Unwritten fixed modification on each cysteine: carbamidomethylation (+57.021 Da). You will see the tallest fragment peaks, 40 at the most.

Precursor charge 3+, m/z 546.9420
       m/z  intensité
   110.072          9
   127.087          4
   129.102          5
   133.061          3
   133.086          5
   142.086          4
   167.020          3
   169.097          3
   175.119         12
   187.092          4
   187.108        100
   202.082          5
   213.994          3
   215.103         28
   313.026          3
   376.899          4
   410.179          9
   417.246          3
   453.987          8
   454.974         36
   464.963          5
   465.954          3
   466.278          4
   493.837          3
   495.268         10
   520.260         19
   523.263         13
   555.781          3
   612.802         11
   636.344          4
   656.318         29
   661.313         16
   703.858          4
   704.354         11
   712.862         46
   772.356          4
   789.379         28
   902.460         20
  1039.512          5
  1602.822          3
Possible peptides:
1) DVLSNAHIQN(deam)ELER, probability 98%
Mods: deamidation on N10
Formula: C68H111N21O26
Calculated monoisotopic mass: 1637.8009 Da
Mass error: +2.0 ppm
Explained intensity: 73%
Residues the ladder does not order: D1-V2, N10-E11, L12-E13
Marked peaks: 175.119 = y1, 417.246 = y3, 661.313 = y5, 789.379 = y6, 902.460 = y7, 1039.512 = y8, 520.260 = y8^2+, 555.781 = y9^2+, 612.802 = y10^2+, 656.318 = y11^2+, 712.862 = y12^2+, 215.103 = b2, 772.356 = y6-NH3, 703.858 = y12-H2O^2+, 704.354 = y12-NH3^2+, 187.108 = a2, 202.082 = internal SN, 410.179 = internal SNAH, 110.072 = immonium H

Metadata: The sample was taken from Homo sapiens. Proteins were proteolysed with trypsin. Fragmentation | HCD.